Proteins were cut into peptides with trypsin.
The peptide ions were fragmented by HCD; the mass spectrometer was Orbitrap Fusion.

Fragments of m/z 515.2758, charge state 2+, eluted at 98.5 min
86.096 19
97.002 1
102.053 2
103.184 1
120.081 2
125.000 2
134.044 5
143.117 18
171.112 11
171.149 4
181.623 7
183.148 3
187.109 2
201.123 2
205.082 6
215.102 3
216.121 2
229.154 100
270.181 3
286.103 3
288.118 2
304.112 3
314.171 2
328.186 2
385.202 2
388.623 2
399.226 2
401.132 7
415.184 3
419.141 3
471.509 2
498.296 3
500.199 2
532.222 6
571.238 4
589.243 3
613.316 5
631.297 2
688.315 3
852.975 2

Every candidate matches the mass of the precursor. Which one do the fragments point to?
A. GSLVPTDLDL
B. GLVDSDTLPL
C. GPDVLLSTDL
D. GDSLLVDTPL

B, namely GLVDSDTLPL.

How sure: 98%
Fragment ions: 86.096 [L/I immonium], 143.117 [a(2)], 171.112 [b(2)], 187.109 [VD-28 internal], 215.102 [VD internal], 229.154 [y(2)], 270.181 [b(3)], 286.103 [SDT-18 internal], 304.112 [SDT internal], 328.186 [LVD internal], 419.141 [DSDT internal], 688.315 [b(7)]